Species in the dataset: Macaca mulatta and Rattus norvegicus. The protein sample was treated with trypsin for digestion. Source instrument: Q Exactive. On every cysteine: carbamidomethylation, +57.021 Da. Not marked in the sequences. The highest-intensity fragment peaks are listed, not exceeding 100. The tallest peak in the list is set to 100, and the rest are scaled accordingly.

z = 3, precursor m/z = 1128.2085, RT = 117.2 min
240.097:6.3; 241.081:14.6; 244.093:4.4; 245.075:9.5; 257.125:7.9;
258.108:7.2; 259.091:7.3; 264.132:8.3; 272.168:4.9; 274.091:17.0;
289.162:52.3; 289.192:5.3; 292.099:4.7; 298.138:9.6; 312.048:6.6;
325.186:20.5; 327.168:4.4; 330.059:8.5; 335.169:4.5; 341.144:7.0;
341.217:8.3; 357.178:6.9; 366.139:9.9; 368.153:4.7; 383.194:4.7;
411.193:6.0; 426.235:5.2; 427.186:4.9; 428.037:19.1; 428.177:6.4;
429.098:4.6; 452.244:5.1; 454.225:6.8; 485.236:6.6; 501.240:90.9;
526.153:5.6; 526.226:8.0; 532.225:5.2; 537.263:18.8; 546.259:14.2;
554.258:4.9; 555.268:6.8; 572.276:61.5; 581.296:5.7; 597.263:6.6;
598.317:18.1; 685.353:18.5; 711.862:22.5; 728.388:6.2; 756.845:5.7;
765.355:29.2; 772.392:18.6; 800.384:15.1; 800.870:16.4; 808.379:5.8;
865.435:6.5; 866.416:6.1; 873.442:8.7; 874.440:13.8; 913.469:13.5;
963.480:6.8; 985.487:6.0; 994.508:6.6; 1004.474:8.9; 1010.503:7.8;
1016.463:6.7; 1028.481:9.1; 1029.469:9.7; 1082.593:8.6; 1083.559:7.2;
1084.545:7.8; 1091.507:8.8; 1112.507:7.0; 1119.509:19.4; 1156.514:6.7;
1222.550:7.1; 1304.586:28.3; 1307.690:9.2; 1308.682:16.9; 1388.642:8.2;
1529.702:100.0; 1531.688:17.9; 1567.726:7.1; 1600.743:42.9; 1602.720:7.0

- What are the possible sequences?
  - VEQQLSDLDTPVQETVAPQGQDMTSIAPDNR 99%

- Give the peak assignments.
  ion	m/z
y2	289.162
y4	501.240
y5	572.276
y7	772.392
y8	873.442
y9	1004.474
y10	1119.509
y12	1304.586
y14	1529.702
y14 2+	765.355
y15	1600.743
y15 2+	800.870
y19 2+	1029.469
b3	357.178
b4	485.236
b5	598.317
b6	685.353
b7	800.384
b8	913.469
b9	1028.481
y5-H2O	554.258
y14-NH3 2+	756.845
b5-NH3	581.296
b10-NH3	1112.507
internal-EQ-H2O	240.097
internal-QD	244.093
internal-QQ	257.125
internal-EQ	258.108
internal-PVQ	325.186
internal-TPVQ	426.235
internal-PQGQD	526.226

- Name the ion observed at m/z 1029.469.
  At m/z 1029.469: y19 2+, corresponding to the last 19 residues (QETVAPQGQDMTSIAPDNR), charge 2+.

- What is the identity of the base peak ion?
  m/z 1529.702 is due to y14, that is, the last 14 residues (PQGQDMTSIAPDNR), charge 1+.

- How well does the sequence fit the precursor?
  By calculation the m/z is 1128.2071, which means an error of +1.2 ppm.